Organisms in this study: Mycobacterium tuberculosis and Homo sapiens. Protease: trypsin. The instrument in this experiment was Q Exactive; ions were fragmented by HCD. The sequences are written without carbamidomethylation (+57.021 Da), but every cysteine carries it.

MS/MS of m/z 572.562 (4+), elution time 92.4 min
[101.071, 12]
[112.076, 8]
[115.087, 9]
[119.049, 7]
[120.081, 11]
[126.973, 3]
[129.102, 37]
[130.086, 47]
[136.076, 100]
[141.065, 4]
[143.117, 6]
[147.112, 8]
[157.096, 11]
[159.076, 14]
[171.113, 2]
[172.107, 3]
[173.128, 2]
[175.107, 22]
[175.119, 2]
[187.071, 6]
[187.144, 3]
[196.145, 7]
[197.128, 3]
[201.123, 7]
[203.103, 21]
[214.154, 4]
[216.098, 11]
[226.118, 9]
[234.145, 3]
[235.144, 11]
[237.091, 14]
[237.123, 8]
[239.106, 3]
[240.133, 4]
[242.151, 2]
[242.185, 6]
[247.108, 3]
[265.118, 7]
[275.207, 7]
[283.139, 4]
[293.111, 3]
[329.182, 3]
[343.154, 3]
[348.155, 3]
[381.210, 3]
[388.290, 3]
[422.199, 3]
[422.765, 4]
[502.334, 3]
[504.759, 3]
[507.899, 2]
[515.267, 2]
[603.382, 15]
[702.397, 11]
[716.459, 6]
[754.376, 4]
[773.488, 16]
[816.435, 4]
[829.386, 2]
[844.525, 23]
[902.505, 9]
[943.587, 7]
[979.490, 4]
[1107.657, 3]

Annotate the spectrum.
101.071,imm. Q
129.102,y1-H2O
130.086,y1-NH3
136.076,imm. Y
143.117,internal LG-CO
147.112,y1
171.113,internal LG
175.107,a2
203.103,b2
216.098,internal TN
226.118,internal PQ
237.123,internal TY-CO
242.151,internal AGI
242.185,internal LK
247.108,internal TY-H2O
265.118,internal TY
275.207,y2
283.139,internal GPQ
293.111,internal YE
329.182,internal ITN
348.155,b3-H2O
388.290,y3
422.765,y8++
502.334,y4
603.382,y5
716.459,y6
773.488,y7
844.525,y8
943.587,y9

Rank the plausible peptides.
TTYEKYLGPQYVAGITNLKK
Reliability: 99%
Competing matches: nothing close

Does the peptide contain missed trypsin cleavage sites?
Count: 2. Location: after K5 and K19.

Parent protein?
Lactotransferrin (LTF, P02788, Homo sapiens), residues 676 to 695.

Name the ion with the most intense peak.
The ion imm. Y gives the peak at m/z 136.076; it corresponds to the immonium ion of tyrosine.

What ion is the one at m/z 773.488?
The ion at m/z 773.488 is y7, corresponding to the last 7 residues (GITNLKK), charge 1+.